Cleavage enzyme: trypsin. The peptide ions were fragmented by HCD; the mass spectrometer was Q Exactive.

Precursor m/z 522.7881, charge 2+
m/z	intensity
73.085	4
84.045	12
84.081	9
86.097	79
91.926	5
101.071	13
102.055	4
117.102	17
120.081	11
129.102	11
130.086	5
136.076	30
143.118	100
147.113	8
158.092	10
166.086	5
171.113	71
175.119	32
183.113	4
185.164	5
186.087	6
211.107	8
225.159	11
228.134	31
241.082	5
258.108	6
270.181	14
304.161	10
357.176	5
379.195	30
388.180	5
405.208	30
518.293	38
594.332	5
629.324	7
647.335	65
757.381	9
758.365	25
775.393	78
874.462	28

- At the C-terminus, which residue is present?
  Arginine, symbol R.

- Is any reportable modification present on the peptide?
  No, none to report.

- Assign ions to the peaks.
  175.119: y(1), 304.161: y(2), 405.208: y(3), 518.293: y(4), 647.335: y(5), 775.393: y(6), 874.462: y(7), 171.113: b(2), 270.181: b(3), 158.092: y(1)-17, 388.180: y(3)-17, 629.324: y(5)-18, 757.381: y(6)-18, 758.365: y(6)-17, 379.195: y(6)-18^2, 143.118: a(2), 228.134: int. VQ, 258.108: int. QE, 357.176: int. VQE, 84.045: immonium E-18, 86.097: immonium L/I, 101.071: immonium Q, 102.055: immonium E

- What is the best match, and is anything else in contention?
  GLVQELTER (99%)

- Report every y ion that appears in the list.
  y1, y2, y3, y4, y5, y6 and y7.

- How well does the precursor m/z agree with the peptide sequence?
  Theoretical m/z 522.7878; mass error +0.5 ppm.